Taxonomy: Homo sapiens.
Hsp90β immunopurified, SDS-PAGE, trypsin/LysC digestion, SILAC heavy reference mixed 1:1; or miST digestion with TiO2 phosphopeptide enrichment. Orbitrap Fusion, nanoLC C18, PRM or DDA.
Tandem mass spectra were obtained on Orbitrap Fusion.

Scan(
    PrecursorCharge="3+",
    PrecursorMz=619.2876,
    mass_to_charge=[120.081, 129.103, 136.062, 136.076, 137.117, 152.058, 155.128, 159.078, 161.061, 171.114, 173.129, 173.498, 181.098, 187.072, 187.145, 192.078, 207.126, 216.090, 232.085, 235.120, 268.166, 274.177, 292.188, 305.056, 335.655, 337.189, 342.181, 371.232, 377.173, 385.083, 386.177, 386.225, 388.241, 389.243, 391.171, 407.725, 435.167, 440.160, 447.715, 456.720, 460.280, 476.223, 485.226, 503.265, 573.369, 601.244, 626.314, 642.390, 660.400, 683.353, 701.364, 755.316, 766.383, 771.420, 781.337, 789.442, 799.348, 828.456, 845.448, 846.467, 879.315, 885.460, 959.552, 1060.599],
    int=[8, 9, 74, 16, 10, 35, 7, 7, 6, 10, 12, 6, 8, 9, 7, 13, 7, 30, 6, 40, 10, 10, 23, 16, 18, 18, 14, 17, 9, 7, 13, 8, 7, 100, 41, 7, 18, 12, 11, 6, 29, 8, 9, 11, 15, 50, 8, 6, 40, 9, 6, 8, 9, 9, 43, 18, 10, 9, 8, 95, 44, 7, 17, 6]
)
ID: TR(+10.01)S(+79.97)PS(+79.97)PTLGESLAPHK(+8.01), 0.98
Mods: a heavy SILAC label on R2, phosphorylation on S3, phosphorylation on S5 and a heavy SILAC label on K16 | Chemical formula: C60[13C]12H122N16[15N]6O30P2 | Calculated mass: 1854.8397 Da | Error: +0.7 ppm | Explained intensity: 57% | Neutral mass: 1854.841 Da | Order not fixed by the main ion series: T1-R2, P4-P6
Matched peaks:
| m/z | ion |
|---|---|
| 137.117 | y1-H2O |
| 155.128 | y1 |
| 159.078 | internal GE-CO |
| 171.114 | internal LG |
| 187.072 | internal GE |
| 207.126 | internal PH-CO |
| 235.120 | internal PH |
| 268.166 | b2 |
| 274.177 | y2-H2O |
| 292.188 | y2 |
| 337.189 | b3-H3PO4 |
| 371.232 | y3-H2O |
| 386.225 | y7-H2O++ |
| 389.243 | y3 |
| 435.167 | b3 |
| 440.160 | b7-H2O++ |
| 456.720 | b8-H3PO4++ |
| 460.280 | y4 |
| 485.226 | b9-H3PO4++ |
| 573.369 | y5 |
| 601.244 | b5-H3PO4 |
| 642.390 | y6-H2O |
| 660.400 | y6 |
| 789.442 | y7 |
| 799.348 | b7-H3PO4 |
| 828.456 | y8-H2O |
| 846.467 | y8 |
| 879.315 | b7-H2O |
| 959.552 | y9 |
| 1060.599 | y10 |